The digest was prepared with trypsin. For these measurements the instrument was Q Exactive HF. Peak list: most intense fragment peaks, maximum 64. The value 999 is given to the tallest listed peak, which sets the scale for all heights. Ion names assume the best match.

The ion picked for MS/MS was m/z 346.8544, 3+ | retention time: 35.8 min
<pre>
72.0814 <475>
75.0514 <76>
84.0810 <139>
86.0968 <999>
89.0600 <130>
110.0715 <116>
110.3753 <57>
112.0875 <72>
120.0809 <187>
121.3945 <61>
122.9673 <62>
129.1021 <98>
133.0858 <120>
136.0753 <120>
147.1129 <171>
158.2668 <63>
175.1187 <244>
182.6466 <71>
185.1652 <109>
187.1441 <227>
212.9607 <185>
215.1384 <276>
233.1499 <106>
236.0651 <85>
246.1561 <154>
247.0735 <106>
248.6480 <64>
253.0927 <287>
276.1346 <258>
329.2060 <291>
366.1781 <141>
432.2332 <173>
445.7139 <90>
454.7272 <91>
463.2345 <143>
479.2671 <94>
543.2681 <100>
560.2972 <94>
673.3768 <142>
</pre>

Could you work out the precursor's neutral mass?
Mass (neutral) 1037.541 Da, computed as (m/z − 1.00728) × 3.

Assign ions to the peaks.
175.1187 -> y1 | 246.1561 -> y2 | 432.2332 -> y3 | 560.2972 -> y4 | 673.3768 -> y5 | 463.2345 -> y7^2 | 366.1781 -> b3 | 479.2671 -> b4 | 543.2681 -> y4-NH3 | 454.7272 -> y7-NH3^2 | 86.0968 -> immonium L/I | 110.0715 -> immonium H | 112.0875 -> immonium R-NH3

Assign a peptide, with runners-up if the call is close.
LDHLQWAR [very high]

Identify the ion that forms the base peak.
The ion observed at m/z 86.0968 is immonium L/I. It represents the immonium ion of leucine or isoleucine.